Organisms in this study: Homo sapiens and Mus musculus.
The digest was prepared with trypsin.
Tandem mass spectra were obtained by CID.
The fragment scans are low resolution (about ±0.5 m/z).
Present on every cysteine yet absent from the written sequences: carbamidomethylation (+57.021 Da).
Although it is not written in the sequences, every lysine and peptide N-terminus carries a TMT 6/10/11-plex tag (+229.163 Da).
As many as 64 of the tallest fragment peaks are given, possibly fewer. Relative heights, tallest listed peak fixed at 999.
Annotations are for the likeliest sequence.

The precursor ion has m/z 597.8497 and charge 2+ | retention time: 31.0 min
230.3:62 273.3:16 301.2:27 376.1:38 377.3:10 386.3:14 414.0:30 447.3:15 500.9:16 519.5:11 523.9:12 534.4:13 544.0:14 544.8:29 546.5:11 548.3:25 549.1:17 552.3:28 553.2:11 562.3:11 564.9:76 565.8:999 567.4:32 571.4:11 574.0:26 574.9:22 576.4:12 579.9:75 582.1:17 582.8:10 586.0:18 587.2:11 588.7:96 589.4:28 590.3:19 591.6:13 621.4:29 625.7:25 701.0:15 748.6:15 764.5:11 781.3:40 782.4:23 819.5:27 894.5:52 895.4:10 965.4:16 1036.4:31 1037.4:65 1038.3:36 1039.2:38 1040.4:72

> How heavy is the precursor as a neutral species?
Subtract 1.00728 from the m/z and multiply the result by 2: 1193.685 Da.

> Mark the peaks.
376.1: y1+; 621.4: y4+; 781.3: y5+; 894.5: y6+; 301.2: b1+; 819.5: b6+; 588.7: precursor-H2O++; 377.3: y1+ isotope; 782.4: y5+ isotope; 895.4: y6+ isotope

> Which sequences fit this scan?
ALCSSAK
Confidence in the match: 99%

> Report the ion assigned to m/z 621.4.
m/z 621.4 is assigned as y4+, that is, the last 4 residues (SSAK), charge 1+.

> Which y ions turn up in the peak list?
y1, y4, y5 and y6.